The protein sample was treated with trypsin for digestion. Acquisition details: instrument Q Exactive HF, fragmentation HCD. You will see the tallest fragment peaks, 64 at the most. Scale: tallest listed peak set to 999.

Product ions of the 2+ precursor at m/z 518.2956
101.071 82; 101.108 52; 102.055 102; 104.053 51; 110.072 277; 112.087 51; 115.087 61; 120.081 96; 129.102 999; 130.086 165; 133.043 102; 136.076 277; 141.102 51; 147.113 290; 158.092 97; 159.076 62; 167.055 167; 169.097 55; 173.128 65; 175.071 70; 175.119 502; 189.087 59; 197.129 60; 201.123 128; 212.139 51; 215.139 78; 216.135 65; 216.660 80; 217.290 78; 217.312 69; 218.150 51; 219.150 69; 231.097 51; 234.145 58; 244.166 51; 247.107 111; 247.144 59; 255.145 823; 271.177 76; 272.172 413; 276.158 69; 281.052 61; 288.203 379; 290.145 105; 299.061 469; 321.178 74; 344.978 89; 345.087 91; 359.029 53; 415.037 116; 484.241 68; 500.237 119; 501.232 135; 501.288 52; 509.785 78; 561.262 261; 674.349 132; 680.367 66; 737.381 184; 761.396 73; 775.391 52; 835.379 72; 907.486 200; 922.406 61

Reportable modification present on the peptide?
No modification to report.

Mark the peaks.
ion	m/z
y1-H2O	129.102
y1	147.113
immonium Y	136.076
y9	907.486
y7	737.381
y1-NH3	130.086
precursor-NH3 2+	509.785
y3	321.178
y4	484.241
y6	680.367
y2-H2O	216.135
y2	234.145
b2-NH3	169.097
a1	101.108

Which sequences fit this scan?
{"KGIGPVYSSK": 0.99}

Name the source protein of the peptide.
Adenylosuccinate synthetase isozyme 2 (ADSS2, P30520), residues 164 to 173.

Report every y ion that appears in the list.
y1, y2, y3, y4, y6, y7 and y9.

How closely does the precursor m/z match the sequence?
Taking 518.2953 as the calculated m/z, the error equals +0.6 ppm.

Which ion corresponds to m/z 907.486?
That's y9 at m/z 907.486, in other words the last 9 residues (GIGPVYSSK), charge 1+.